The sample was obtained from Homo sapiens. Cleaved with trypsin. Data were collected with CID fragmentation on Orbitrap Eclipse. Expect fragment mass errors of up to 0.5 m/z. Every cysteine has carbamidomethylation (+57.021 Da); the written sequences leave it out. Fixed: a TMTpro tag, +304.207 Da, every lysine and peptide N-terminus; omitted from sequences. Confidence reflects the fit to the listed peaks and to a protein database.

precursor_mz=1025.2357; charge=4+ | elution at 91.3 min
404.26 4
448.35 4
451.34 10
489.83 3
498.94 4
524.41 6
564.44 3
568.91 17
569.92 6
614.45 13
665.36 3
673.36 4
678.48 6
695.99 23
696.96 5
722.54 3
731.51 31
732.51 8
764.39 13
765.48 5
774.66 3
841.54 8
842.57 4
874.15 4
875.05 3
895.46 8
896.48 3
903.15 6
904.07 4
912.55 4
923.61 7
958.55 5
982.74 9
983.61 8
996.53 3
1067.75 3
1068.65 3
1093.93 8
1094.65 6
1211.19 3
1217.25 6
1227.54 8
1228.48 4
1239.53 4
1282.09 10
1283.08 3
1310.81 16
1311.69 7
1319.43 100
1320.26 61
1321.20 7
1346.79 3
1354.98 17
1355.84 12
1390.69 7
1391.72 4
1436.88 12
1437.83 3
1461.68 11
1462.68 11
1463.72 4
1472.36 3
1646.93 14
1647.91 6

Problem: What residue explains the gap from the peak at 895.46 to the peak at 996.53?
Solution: The two peaks differ by 101.07; this matches threonine (T), residue mass 101.05.

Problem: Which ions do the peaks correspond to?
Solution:
- 1319.43: y21(2+)
- 731.51: b10(2+)
- 695.99: b9(2+)
- 1354.98: y22(2+)
- 614.45: b8(2+)
- 764.39: b4
- 1461.68: b10
- 1462.68: y9
- 451.34: y1
- 982.74: b15(2+)
- 841.54: y4
- 1227.54: b8
- 895.46: b5
- 1390.69: b9
- 678.48: y3
- 765.48: b4 13C
- 1463.72: y9 13C
- 842.57: y4 13C
- 1391.72: b9 13C
- 1228.48: b8 13C
- 665.36: b3
- 996.53: b6
- 564.44: y2
- 896.48: b5 13C

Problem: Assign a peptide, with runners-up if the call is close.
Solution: {"SSWVMTCAYAPSGNFVACGGLDNM(+15.99)CSIYNLK": "very high, 99%"}

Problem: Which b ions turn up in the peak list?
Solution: b3, b4, b5, b6, b8, b9, b10 and b15.

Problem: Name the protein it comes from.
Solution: Guanine nucleotide-binding protein G(I)/G(S)/G(T) subunit beta-3 (GNB3, P16520), residues 97 to 127.

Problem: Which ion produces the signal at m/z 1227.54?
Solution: m/z 1227.54 represents b8, namely the first 8 residues (SSWVMTCA), charge 1+.

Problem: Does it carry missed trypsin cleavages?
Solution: None present.